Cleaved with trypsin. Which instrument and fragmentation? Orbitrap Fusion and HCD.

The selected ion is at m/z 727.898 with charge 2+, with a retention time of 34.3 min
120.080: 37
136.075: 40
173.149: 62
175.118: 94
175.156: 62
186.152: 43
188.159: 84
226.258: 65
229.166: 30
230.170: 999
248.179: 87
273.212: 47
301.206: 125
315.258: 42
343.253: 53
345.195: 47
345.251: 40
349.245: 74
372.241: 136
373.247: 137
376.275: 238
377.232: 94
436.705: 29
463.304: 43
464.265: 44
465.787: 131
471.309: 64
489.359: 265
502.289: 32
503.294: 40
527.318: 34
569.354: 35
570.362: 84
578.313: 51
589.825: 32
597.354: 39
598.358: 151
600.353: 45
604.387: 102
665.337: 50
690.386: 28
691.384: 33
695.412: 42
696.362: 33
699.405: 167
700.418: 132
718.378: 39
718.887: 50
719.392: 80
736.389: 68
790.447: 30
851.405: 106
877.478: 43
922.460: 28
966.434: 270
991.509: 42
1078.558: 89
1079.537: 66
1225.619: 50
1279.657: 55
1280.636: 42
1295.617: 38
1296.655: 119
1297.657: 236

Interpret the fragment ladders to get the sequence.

At charge 2+, a precursor m/z of 727.898 gives a neutral mass of 1453.781 Da.

y series, reading in from the C-terminus, initial value water plus a proton (19.018):
y1 376.275: +357.257 = K(+229.16)
y2 489.359: +113.084 = L/I
y3 604.387: +115.028 = D
y(n) 790.447: +186.060 = a gap consistent with W, or A + D, or E + G
y(n) 877.478: +87.031 = S
y(n) 991.509: +114.031 = N
y(n) 1078.558: +87.049 = S
Whole peptide (MH+) minus the last y ion: 376.23 = F with the terminal +229.16

Take a proton (1.007) as the start and read the b series from the N-terminus:
b1 377.232: +376.225 = F with the terminal +229.16
b2 464.265: +87.033 = S
b3 578.313: +114.048 = N
b4 665.337: +87.024 = S
b5 736.389: +71.052 = A
b6 851.405: +115.016 = D
b7 966.434: +115.029 = D
b8 1079.537: +113.103 = L/I
From the last b ion up to MH+ less water: 357.24 = K(+229.16)

Matched peptide: [+229.1629]-FSNSADDIK[+229.1629]. Calculated mass: 1453.782 Da. Caveat: nothing in these steps tells L from I.

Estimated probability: 0.99
Annotated peaks: 376.28 is y1 | 489.36 is y2 | 604.39 is y3 | 790.45 is y5 | 877.48 is y6 | 991.51 is y7 | 1078.56 is y8 | 377.23 is b1 | 464.27 is b2 | 578.31 is b3 | 665.34 is b4 | 736.39 is b5 | 851.41 is b6 | 966.43 is b7 | 1079.54 is b8 | 718.38 is b5-H2O | 349.25 is a1 | 718.89 is precursor-H2O^2+ | 719.39 is precursor-NH3^2+ | 120.08 is imm F | 230.17 is whole tag